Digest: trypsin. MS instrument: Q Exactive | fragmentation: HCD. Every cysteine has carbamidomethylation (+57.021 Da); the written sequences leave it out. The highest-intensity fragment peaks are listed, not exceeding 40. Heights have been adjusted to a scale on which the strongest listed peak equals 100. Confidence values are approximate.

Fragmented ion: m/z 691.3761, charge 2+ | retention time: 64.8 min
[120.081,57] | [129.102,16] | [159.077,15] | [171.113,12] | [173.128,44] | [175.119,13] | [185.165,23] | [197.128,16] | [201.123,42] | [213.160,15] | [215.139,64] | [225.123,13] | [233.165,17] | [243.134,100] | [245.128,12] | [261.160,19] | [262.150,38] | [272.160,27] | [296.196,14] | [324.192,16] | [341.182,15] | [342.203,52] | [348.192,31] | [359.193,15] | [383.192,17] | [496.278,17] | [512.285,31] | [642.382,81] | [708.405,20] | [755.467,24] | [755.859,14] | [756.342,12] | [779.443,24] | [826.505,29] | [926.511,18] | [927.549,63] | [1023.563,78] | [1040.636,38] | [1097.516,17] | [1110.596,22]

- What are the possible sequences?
  TGLSPFATALTFR
Certainty: firm, 99%
Alternatives: none found

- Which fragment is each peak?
  120.081  imm. F
159.077  b2
175.119  y1
272.160  b3
341.182  b4-H2O
359.193  b4
512.285  y9++
708.405  y6
779.443  y7
926.511  y8
1023.563  y9
1110.596  y10
Likely also present: ELVITALPGEVIK, charge 2, m/z 691.42; its peaks: b2 243.134, b3 342.203, y6 642.382, y7 755.467, y8 826.505, y9 927.549, y10 1040.636